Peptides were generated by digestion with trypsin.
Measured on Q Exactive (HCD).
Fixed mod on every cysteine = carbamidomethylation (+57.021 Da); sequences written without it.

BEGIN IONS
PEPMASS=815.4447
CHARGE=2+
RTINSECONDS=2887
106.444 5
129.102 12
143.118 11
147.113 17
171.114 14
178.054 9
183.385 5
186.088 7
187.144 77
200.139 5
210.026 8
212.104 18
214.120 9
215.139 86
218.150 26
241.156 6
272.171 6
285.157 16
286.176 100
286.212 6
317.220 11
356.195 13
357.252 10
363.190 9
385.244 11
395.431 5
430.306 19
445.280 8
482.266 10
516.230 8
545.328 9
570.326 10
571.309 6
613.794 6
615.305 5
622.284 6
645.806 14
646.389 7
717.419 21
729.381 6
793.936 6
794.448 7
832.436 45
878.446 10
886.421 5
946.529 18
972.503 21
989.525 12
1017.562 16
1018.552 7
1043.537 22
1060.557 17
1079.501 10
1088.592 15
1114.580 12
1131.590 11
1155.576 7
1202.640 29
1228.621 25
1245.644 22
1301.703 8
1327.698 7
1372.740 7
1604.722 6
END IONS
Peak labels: 147.113 [y1]; 218.150 [y2]; 317.220 [y3]; 430.306 [y4]; 545.328 [y5]; 646.389 [y6]; 717.419 [y7]; 832.436 [y8]; 989.525 [y9]; 1060.557 [y10]; 1131.590 [y11]; 1245.644 [y12]; 215.139 [b2]; 286.176 [b3]; 385.244 [b4]; 570.326 [b6]; 129.102 [y1-H2O]; 200.139 [y2-H2O]; 972.503 [y9-NH3]; 1043.537 [y10-NH3]; 1114.580 [y11-NH3]; 1228.621 [y12-NH3]; 1327.698 [y13-NH3]; 482.266 [b5-NH3]; 187.144 [a2]; 357.252 [a4]; 143.118 [int AV-CO]; 171.114 [int AV]; 186.088 [int NA]; 214.120 [int VN]; 285.157 [int AVN]; 356.195 [int AVNA]
Putative IDs:
- TLAVNAAR[Deamidated]DATDLVAK [90%]
Calculated monoisotopic mass: 1628.8733 Da
Explained intensity: 71%
Bond coverage: 14 of 15
Observed mass: 1628.875 Da
Order taken from the database: T1-L2